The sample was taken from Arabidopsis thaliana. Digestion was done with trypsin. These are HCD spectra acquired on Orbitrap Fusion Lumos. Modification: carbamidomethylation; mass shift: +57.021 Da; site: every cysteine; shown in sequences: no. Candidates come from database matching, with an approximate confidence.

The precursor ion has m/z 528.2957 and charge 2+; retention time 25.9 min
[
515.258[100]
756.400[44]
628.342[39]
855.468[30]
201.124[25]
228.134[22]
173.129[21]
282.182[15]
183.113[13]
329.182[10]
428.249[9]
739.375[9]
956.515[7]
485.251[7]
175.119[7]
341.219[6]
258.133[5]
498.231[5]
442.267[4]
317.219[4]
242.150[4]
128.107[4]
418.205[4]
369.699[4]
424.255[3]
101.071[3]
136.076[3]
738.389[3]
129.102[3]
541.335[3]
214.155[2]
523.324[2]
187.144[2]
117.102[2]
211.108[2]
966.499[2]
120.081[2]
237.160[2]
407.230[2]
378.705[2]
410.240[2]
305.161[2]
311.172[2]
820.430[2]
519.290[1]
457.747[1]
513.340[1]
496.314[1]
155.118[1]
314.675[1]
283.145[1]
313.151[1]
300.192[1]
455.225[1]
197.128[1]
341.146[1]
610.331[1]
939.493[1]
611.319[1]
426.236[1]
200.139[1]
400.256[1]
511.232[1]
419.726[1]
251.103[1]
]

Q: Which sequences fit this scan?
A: VTVQLPGGER
Match confidence: confident, 99%

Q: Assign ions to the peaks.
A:
101.071,Imm-Q
173.129,a2
175.119,y1
183.113,b2-H2O
200.139,int VQ-CO
201.124,b2
214.155,int QL-CO
228.134,int VQ
242.150,int QL
258.133,y5^2
282.182,b3-H2O
300.192,b3
311.172,int TVQ-H2O
314.675,y6^2
329.182,int TVQ
341.146,int PGGE
341.219,int VQL
369.699,y7-H2O^2
378.705,y7^2
400.256,a4
410.240,b4-H2O
418.205,y4
419.726,y8-NH3^2
428.249,b4
442.267,int TVQL
498.231,y5-NH3
513.340,a5
515.258,y5
519.290,parent-H2O^2
523.324,b5-H2O
541.335,b5
610.331,y6-H2O
611.319,y6-NH3
628.342,y6
738.389,y7-H2O
739.375,y7-NH3
756.400,y7
855.468,y8
939.493,y9-NH3
956.515,y9